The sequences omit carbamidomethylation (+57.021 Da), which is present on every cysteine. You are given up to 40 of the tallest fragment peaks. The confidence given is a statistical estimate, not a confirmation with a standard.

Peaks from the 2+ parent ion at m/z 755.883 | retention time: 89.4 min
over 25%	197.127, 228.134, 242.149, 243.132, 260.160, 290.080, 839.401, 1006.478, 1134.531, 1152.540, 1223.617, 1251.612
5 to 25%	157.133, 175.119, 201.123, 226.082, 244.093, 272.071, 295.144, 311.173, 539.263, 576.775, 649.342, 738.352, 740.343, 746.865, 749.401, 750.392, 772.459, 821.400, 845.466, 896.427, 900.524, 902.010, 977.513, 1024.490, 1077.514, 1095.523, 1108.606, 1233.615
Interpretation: ECISIHVGQAGVQI
Reliability: 0.99
Mods: only the fixed ones
Calculated mass: 1509.7610 Da
Intensity explained: 74%
Backbone bonds with an ion: 9 of 13
Observed mass: 1509.751 Da
Termini: one end was not made by the enzyme
Fragment assignments:
242.149,y2-H2O
1251.612,b12
243.132,y2-NH3
1152.540,b11
260.160,y2
1134.531,b11-H2O
290.080,b2
839.401,b7
228.134,VQ internal
1223.617,a12
1006.478,b9-H2O
1095.523,b10
1233.615,b12-H2O
539.263,b10-H2O^2+
272.071,b2-H2O
1108.606,y11
1024.490,b9
1077.514,b10-H2O
740.343,b6
576.775,b11^2+
821.400,b7-H2O
896.427,b8
201.123,IS internal

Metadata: The biological material was derived from Cricetulus griseus. Sample conditions: strain: CHO-K1 (monoclonal antibody producing); material: cells; medium: SFM-II; treatment: 37 °C (no shift). The sample was digested using trypsin. Instrument = Orbitrap Eclipse; fragmentation = HCD.